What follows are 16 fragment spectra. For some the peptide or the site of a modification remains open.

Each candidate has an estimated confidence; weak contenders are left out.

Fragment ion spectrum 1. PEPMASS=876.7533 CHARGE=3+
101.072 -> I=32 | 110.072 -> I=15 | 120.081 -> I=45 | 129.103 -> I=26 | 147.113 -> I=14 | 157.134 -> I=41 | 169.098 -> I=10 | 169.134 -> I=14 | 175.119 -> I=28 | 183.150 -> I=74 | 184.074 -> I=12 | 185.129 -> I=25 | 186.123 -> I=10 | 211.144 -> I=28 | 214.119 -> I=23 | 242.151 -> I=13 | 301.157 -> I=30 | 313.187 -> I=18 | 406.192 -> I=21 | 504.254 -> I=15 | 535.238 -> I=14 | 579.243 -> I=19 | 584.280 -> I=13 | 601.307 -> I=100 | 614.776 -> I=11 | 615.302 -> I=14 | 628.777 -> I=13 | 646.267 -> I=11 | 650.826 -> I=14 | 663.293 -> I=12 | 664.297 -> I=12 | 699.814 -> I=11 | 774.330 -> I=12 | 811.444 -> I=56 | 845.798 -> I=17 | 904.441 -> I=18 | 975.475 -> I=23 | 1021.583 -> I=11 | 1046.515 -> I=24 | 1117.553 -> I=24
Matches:
- RKS(ph)M(ox)TNTGANVAALAAALQQESGDK (0.45)
- RKSM(ox)T(ph)NTGANVAALAAALQQESGDK (0.25)
- RKSM(ox)TNT(ph)GANVAALAAALQQESGDK (0.25)
The peaks do not settle the modification site.
Precursor neutral mass: 2627.238 Da
Peaks accounted for for the leading candidate:
* 101.07 = immonium Q
* 129.10 = y(1)-H2O
* 147.11 = y(1)
* 214.12 = internal AAA
* 242.15 = internal VAA
* 301.16 = y(3)-H2O
* 313.19 = internal ALQ
* 406.19 = y(4)
* 535.24 = y(5)
* 579.24 = b(10)++
* 615.30 = b(12)-H3PO4++
* 628.78 = b(11)++
* 646.27 = y(6)-NH3
* 650.83 = b(13)-H3PO4++
* 663.29 = y(6)
* 664.30 = b(12)++
* 699.81 = b(13)++
* 774.33 = y(7)-NH3
* 904.44 = y(8)
* 975.48 = y(9)
* 1046.52 = y(10)
* 1117.55 = y(11)

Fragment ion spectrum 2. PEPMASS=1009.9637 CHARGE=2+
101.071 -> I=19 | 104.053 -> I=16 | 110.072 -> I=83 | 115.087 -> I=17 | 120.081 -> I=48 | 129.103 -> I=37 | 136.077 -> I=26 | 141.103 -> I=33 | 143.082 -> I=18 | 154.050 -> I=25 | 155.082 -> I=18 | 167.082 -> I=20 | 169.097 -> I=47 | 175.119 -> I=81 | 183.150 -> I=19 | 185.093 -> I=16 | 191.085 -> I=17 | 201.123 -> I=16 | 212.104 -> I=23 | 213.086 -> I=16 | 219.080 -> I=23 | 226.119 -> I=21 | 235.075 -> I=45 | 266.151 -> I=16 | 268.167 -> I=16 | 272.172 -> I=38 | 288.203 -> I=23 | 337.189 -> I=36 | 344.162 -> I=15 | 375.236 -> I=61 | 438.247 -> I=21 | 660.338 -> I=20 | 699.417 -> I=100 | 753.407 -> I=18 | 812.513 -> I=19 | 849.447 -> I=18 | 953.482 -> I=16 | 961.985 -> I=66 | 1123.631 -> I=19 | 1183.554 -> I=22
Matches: unknown
Precursor neutral mass: 2017.913 Da

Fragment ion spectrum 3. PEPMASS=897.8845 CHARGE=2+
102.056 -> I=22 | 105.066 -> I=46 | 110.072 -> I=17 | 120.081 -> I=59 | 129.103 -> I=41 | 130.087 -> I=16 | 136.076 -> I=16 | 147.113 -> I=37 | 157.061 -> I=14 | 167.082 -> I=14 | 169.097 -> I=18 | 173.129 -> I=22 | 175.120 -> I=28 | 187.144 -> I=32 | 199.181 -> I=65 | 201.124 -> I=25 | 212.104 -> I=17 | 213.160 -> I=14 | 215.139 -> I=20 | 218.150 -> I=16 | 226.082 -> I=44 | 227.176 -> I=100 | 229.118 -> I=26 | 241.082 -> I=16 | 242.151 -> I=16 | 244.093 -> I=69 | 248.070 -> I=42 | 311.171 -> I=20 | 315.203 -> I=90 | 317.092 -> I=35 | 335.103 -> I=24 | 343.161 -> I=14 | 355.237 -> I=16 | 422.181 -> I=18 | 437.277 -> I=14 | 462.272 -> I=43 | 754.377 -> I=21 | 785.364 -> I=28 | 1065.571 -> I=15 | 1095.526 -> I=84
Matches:
- SC(cam)SLDS(ph)PTLYEFPAK (0.95)
Intensity explained: 40%
Bond coverage: 8 of 14
Precursor neutral mass: 1793.754 Da
Peaks accounted for:
* 102.06 = immonium E
* 120.08 = immonium F
* 129.10 = y(1)-H2O
* 130.09 = y(1)-NH3
* 136.08 = immonium Y
* 147.11 = y(1)
* 201.12 = y(2)-NH3
* 218.15 = y(2)
* 248.07 = b(2)
* 315.20 = y(3)
* 317.09 = b(3)-H2O
* 335.10 = b(3)
* 462.27 = y(4)
* 754.38 = y(6)
* 1065.57 = y(9)

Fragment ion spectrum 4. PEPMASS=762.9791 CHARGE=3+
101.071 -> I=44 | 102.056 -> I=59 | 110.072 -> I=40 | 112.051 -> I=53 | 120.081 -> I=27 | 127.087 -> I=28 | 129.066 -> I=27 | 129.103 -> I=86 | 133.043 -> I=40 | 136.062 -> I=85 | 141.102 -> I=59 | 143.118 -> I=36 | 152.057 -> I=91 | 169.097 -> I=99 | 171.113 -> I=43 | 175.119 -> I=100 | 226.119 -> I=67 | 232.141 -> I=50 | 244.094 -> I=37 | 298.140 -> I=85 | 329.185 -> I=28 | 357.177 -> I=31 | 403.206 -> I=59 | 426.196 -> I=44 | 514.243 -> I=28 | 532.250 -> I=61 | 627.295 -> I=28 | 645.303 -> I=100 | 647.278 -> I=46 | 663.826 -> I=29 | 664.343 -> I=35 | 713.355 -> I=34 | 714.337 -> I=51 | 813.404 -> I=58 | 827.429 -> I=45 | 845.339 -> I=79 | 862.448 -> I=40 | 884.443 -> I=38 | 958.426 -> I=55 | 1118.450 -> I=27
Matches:
- C(cam)KDAGIPAEQC(cam)IS(ph)EDEGNGR via the M+1 peak (0.98)
Intensity explained: 54%
Bond coverage: 7 of 19
Precursor neutral mass: 2285.915 Da (M+1 peak)
Peaks accounted for:
* 101.07 = immonium Q
* 102.06 = immonium E
* 133.04 = a(1)
* 136.06 = b(2)-H2O++
* 175.12 = y(1)
* 232.14 = y(2)
* 244.09 = internal DAG
* 298.14 = internal PAE
* 357.18 = internal DAGI
* 403.21 = y(4)
* 426.20 = internal PAEQ
* 514.24 = y(5)-H2O
* 532.25 = y(5)
* 627.30 = b(6)-H2O
* 645.30 = b(6)
* 647.28 = y(6)
* 813.40 = b(8)
* 845.34 = y(8)-H3PO4
* 958.43 = y(9)-H3PO4
* 1118.45 = y(10)-H3PO4

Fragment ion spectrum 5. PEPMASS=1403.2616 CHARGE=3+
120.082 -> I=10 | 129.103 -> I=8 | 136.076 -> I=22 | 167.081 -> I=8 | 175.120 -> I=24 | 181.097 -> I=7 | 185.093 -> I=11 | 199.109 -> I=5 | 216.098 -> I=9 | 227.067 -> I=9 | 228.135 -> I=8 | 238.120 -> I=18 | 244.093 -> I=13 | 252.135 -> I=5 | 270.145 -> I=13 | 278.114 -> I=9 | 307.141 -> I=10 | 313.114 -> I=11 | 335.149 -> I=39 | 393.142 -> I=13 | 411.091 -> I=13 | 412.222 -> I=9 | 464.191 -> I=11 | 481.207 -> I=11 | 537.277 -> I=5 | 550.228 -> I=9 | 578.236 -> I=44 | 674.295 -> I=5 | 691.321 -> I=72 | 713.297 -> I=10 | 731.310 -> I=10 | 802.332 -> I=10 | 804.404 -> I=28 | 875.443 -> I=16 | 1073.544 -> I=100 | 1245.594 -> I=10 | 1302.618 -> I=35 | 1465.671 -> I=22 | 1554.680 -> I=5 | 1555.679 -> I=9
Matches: unidentified
Precursor neutral mass: 4206.763 Da

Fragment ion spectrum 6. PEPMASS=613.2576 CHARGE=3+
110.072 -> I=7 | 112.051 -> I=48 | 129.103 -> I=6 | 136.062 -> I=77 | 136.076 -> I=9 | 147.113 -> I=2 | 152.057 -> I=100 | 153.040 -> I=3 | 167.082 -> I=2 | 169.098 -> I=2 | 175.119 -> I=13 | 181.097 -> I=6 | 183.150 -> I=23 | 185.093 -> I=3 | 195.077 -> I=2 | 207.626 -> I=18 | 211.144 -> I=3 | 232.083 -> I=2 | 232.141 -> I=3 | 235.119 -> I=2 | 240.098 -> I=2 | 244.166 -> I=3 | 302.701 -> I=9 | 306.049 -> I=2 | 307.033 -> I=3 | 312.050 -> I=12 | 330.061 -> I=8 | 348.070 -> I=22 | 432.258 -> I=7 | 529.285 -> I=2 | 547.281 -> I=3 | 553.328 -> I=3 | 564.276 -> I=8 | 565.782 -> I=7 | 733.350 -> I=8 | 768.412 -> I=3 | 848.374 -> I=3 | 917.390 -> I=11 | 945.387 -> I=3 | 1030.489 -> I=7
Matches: unidentified
Precursor neutral mass: 1836.751 Da

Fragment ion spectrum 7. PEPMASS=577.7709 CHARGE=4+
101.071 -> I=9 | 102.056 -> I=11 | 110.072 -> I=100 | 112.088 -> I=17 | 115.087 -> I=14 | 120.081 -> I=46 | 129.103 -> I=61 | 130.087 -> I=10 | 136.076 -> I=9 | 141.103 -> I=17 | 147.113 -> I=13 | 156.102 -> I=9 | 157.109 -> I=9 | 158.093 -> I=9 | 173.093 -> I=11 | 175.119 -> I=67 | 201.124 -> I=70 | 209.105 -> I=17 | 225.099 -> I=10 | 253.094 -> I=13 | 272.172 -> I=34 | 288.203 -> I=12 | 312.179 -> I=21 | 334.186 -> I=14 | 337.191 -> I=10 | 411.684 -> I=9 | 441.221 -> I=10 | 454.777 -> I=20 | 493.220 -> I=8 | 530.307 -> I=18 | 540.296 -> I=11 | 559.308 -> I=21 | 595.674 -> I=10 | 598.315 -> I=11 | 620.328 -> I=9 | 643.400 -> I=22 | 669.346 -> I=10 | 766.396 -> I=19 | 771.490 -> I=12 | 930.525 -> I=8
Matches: no reliable match
Precursor neutral mass: 2307.054 Da

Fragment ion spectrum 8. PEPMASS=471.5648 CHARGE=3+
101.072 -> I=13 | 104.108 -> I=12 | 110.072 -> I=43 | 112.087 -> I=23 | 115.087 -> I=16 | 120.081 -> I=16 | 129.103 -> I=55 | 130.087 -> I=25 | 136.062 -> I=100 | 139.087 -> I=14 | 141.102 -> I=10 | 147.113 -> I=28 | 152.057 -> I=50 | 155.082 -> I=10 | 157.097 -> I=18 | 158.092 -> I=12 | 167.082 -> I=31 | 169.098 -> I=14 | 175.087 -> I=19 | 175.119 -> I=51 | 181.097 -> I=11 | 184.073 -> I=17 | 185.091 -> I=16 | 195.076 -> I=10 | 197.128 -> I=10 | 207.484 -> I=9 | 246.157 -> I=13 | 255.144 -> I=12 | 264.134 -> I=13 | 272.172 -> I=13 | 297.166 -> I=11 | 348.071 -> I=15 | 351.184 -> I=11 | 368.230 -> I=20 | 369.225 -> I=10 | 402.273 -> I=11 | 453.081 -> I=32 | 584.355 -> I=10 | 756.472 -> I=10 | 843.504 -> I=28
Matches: no reliable match
Precursor neutral mass: 1411.673 Da

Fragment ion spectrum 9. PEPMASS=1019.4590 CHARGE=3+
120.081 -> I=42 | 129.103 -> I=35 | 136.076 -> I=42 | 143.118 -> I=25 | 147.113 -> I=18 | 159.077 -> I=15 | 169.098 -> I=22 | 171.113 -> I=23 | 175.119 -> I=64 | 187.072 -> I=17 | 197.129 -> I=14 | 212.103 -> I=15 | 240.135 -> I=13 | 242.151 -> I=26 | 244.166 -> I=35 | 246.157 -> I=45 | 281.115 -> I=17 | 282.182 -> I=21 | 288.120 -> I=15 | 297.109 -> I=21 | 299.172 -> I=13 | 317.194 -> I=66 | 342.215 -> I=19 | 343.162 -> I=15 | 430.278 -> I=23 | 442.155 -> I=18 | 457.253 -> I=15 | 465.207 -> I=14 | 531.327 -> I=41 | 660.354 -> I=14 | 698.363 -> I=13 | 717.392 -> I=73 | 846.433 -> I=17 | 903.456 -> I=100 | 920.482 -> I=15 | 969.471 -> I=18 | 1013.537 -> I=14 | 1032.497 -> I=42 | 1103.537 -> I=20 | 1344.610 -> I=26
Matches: no peptide assigned
Precursor neutral mass: 3055.355 Da

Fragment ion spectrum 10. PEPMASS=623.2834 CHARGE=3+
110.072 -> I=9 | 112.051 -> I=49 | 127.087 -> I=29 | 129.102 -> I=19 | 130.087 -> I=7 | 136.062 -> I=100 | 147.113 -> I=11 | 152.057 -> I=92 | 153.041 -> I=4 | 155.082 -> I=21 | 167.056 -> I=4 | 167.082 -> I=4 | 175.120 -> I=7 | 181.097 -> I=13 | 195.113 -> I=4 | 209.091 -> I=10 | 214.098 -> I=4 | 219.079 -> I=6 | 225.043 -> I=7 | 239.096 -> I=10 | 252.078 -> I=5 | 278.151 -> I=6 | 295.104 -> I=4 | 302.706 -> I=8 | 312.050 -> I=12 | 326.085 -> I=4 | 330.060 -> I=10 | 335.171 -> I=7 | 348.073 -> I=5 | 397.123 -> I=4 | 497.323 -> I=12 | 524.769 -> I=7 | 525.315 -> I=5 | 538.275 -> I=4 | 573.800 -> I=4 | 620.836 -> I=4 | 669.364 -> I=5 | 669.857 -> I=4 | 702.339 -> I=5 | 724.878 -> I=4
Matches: not identified
Precursor neutral mass: 1866.828 Da

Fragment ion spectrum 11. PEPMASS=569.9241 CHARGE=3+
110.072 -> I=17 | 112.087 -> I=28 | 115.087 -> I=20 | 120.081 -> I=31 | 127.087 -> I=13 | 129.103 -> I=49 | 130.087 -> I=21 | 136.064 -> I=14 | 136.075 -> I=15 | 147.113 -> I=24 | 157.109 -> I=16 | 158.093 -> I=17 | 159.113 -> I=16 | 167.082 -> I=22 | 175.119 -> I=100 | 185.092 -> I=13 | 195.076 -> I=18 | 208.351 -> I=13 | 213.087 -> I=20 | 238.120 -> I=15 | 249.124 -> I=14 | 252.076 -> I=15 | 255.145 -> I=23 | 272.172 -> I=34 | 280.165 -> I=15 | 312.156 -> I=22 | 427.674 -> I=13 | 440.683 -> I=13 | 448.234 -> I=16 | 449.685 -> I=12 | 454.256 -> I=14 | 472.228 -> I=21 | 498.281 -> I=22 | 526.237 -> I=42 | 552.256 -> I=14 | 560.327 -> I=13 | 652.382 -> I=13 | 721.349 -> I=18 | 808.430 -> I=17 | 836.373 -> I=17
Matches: not identified
Precursor neutral mass: 1706.750 Da

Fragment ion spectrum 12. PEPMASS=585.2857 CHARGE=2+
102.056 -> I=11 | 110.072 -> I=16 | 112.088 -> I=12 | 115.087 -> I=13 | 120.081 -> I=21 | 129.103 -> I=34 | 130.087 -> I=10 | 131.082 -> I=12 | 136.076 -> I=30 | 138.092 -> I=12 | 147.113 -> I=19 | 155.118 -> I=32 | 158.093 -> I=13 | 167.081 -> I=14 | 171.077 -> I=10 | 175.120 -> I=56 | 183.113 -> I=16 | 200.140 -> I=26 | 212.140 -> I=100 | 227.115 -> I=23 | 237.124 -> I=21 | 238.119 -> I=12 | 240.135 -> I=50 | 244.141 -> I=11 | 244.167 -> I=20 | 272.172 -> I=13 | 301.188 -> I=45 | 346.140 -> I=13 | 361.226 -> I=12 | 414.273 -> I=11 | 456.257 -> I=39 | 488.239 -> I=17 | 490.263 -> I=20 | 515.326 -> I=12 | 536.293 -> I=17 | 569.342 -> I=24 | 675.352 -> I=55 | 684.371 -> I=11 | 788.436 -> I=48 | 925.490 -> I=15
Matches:
- TS(ph)IIC(cam)TIGPK (0.90)
- T(ph)SIIC(cam)TIGPK (0.10)
The peaks do not settle the modification site.
Intensity explained: 30%
Bond coverage: 7 of 9
Precursor neutral mass: 1168.557 Da
Peaks accounted for for the leading candidate:
* 129.10 = y(1)-H2O
* 130.09 = y(1)-NH3
* 147.11 = y(1)
* 171.08 = b(2)-H3PO4
* 244.17 = y(2)
* 301.19 = y(3)
* 414.27 = y(4)
* 515.33 = y(5)
* 675.35 = y(6)
* 788.44 = y(7)
* 925.49 = b(9)-H3PO4

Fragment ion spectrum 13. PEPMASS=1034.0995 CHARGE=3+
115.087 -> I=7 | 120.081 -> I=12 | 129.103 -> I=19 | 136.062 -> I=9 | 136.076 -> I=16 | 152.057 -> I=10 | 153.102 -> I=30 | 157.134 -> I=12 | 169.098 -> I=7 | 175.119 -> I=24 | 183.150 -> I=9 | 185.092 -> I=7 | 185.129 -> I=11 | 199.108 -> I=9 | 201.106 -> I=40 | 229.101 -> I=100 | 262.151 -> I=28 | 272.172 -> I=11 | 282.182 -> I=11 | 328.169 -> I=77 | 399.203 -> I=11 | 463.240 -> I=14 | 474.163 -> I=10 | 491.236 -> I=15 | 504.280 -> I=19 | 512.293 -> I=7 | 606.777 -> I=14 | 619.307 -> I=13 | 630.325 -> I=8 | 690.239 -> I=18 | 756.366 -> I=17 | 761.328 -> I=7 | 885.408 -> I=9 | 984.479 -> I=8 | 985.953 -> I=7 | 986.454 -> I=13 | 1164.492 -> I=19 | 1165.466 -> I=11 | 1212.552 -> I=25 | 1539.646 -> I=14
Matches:
- IAPMVYPSC(cam)ETDVES(ph)EPETEHDLESR (0.70)
- IAPMVYPS(ph)C(cam)ETDVESEPETEHDLESR (0.20)
- IAPMVYPSC(cam)ET(ph)DVESEPETEHDLESR (0.10)
The peaks do not settle the modification site.
Precursor neutral mass: 3099.277 Da
Peaks accounted for for the leading candidate:
* 136.08 = immonium Y
* 157.13 = a(2)
* 175.12 = y(1)
* 185.13 = b(2)
* 262.15 = y(2)
* 282.18 = b(3)
* 328.17 = internal PMV
* 399.20 = internal APMV
* 474.16 = internal PSC(cam)E
* 491.24 = internal PMVY
* 504.28 = y(4)
* 512.29 = b(5)
* 606.78 = y(10)++
* 619.31 = y(5)
* 690.24 = internal PSC(cam)ETD
* 756.37 = y(6)
* 885.41 = y(7)
* 986.45 = y(8)
* 1164.49 = y(20)-H3PO4++
* 1212.55 = y(10)
* 1539.65 = y(13)-H3PO4

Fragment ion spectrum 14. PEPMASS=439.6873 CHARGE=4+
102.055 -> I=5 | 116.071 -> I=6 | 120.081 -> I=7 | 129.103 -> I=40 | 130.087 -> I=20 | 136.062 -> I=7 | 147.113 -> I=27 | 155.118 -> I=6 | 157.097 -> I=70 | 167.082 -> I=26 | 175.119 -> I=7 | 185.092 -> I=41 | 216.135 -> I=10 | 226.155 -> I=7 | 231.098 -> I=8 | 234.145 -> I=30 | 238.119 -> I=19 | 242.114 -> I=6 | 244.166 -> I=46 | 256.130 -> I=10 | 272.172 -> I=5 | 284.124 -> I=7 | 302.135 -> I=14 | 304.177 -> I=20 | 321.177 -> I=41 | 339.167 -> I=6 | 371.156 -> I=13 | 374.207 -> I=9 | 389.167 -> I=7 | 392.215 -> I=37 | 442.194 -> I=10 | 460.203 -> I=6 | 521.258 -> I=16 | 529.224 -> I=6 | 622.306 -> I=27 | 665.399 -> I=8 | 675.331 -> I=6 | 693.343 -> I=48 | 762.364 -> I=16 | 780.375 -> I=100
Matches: unidentified
Precursor neutral mass: 1754.720 Da

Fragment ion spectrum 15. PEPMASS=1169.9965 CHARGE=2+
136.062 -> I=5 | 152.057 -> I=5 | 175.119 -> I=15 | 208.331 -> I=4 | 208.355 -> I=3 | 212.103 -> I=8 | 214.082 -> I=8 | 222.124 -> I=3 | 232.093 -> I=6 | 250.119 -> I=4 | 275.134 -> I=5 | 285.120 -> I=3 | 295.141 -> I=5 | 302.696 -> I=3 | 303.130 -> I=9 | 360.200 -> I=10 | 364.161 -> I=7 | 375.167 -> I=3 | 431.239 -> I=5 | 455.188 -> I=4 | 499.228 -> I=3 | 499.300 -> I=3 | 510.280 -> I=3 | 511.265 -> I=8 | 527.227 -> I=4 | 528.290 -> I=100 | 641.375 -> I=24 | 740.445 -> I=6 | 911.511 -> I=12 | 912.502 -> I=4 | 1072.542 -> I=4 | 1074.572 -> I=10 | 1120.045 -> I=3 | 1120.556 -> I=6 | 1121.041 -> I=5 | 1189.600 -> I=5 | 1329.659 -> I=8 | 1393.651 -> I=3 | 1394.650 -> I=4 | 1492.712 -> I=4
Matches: unassigned
Precursor neutral mass: 2337.978 Da

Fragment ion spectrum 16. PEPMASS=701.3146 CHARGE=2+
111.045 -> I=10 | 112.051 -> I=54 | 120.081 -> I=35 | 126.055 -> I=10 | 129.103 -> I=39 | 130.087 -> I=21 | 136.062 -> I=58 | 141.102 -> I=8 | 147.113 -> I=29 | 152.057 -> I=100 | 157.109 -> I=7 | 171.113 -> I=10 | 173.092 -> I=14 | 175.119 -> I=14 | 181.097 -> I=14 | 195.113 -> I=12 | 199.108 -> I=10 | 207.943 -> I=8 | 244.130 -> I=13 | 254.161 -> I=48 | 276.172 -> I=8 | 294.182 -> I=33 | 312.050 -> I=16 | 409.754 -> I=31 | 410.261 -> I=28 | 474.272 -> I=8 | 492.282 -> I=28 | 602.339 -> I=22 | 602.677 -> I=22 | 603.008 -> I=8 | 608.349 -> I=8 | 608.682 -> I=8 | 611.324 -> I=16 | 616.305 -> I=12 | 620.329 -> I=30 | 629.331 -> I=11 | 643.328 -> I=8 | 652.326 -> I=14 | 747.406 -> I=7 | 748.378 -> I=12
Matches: not identified
Precursor neutral mass: 1400.615 Da

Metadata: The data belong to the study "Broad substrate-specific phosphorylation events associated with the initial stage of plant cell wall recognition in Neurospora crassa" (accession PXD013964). The sample was sourced from Neurospora crassa. The experiment used Q Exactive as its mass spectrometer.